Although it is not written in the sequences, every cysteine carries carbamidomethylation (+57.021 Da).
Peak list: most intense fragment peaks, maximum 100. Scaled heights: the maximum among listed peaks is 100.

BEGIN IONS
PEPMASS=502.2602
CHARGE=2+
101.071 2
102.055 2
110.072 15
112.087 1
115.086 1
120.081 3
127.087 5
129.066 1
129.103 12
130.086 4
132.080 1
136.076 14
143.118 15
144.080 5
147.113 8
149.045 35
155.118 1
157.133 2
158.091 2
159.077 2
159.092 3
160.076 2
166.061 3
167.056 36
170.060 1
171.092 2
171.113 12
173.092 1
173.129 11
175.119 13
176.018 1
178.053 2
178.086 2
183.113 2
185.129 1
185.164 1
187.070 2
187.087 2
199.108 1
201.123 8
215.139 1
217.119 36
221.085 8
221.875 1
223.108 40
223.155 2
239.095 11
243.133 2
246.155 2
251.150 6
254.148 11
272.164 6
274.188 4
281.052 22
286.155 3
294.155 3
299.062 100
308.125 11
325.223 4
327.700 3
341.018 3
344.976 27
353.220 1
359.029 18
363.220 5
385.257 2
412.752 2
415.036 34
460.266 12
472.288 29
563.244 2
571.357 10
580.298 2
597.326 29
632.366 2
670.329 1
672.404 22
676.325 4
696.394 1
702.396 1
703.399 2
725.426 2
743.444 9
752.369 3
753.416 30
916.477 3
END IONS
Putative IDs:
* SYGVHWVR [0.99]
PTMs: none
Molecular formula: C47H66N14O11
Theoretical neutral mass: 1002.5035 Da
Error: +2.3 ppm
Matched intensity: 24%
Bonds covered: 7 of 7
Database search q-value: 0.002
Ion assignments:
ion	m/z
y1	175.119
y2	274.188
y3	460.266
y4	597.326
y5	696.394
y6	753.416
y7	916.477
b3	308.125
y1-NH3	158.091
y4-NH3	580.298
a2	223.108
internal GVH	294.155
imm H	110.072
imm R-NH3	112.087
imm Y	136.076
imm W	159.092

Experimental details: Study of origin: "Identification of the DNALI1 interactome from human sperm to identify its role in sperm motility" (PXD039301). Sample species: Homo sapiens. The sample: material: sperm; treatment: IgG control immunoprecipitation; extract: immunoprecipitate, in-gel digest. The sample was digested using trypsin. MS used: Orbitrap Fusion. The software merged each recognised isotope cluster into one peak at charge 1.